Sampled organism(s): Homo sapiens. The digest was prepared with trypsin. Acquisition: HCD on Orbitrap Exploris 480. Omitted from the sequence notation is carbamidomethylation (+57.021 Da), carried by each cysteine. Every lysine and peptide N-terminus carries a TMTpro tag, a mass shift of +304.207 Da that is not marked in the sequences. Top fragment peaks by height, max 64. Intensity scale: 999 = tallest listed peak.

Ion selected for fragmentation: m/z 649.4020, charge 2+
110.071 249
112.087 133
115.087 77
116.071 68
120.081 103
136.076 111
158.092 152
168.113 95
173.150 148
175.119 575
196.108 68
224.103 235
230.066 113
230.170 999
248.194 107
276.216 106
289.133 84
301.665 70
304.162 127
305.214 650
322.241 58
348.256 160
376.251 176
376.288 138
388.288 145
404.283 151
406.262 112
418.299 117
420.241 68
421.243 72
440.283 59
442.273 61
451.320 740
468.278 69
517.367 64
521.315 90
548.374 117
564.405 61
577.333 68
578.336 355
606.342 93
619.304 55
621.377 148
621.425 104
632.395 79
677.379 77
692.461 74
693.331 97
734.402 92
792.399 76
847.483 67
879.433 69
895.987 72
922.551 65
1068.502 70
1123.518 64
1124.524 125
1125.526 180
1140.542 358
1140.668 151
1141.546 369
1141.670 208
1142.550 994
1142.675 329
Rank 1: ATEAGLK, fairly confident, 95%
Modified residues: only the fixed ones
Formula: C45[13C]14H102N10[15N]4O17
Monoisotopic mass: 1296.7898 Da
Mass error: -0.3 ppm
Explained intensity: 21%
Bond coverage: 5 of 6
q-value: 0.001
From protein: Rap guanine nucleotide exchange factor 2 (RAPGEF2, Q9Y4G8)
Neutral mass: 1296.789 Da
Labelled peaks:
- 305.214: intact tag
- 348.256: a1
- 376.251: b1
- 451.320: y1
- 564.405: y2
- 606.342: b3
- 621.425: y3
- 677.379: b4
- 692.461: y4
- 734.402: b5
- 847.483: b6
- 922.551: y6